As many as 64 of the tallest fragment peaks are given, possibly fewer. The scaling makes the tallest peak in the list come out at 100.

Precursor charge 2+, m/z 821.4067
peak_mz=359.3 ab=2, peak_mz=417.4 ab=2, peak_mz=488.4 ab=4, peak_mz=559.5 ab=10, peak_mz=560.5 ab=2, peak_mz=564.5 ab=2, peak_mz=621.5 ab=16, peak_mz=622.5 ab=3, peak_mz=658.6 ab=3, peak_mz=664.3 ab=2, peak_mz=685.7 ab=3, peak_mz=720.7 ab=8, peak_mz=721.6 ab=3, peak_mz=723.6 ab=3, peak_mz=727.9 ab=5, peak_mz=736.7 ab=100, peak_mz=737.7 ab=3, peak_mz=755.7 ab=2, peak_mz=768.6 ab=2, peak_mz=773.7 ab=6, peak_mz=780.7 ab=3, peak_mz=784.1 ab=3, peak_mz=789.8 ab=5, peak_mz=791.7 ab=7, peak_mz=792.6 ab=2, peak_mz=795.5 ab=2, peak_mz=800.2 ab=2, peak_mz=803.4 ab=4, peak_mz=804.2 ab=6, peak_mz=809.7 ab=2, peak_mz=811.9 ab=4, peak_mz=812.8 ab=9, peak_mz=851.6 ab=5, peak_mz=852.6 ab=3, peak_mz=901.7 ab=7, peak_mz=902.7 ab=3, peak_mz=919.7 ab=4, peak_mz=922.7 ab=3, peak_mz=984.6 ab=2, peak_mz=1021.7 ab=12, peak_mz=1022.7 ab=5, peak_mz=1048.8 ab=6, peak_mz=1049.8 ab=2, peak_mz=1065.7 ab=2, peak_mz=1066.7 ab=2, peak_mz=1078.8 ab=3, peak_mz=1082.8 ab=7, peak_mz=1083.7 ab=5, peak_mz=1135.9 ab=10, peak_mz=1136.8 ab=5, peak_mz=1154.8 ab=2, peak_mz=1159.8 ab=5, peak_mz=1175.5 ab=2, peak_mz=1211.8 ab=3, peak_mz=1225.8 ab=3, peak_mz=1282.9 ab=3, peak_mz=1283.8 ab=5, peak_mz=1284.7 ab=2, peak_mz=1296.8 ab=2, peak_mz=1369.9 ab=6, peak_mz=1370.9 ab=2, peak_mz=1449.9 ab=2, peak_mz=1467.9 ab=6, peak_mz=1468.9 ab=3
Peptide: GIPYEYQAVGFANGR
Est. probability: 0.99
Alternatives: none
PTMs: none | Explained intensity: 66% | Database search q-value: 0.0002 | Observed mass: 1640.799 Da
Identified fragments: 417.4 y4 | 564.5 y5 | 621.5 y6 | 720.7 y7 | 791.7 y8 | 919.7 y9 | 1082.8 y10 | 1211.8 y11 | 736.7 y13^2 | 560.5 b5 | 723.6 b6 | 851.6 b7 | 922.7 b8 | 1021.7 b9 | 1078.8 b10 | 1225.8 b11 | 1296.8 b12 | 1467.9 b14 | 773.7 y8-H2O | 901.7 y9-H2O | 1065.7 y10-NH3 | 1449.9 b14-H2O | 812.8 p-H2O^2 | 622.5 y6 M+1 | 721.6 y7 M+1 | 792.6 y8 M+1 | 852.6 b7 M+1 | 1022.7 b9 M+1 | 1083.7 y10 M+1 | 1468.9 b14 M+1

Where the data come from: Sample species: Selaginella moellendorffii. Conditions of this sample: run type: fraction series; material: green tissue; extract: native protein extract, size exclusion chromatography; fraction: SEC fraction 23. Enzyme used for proteolysis: trypsin. Spectra were acquired on Orbitrap Fusion Lumos. Fragment tolerance: 0.5 m/z.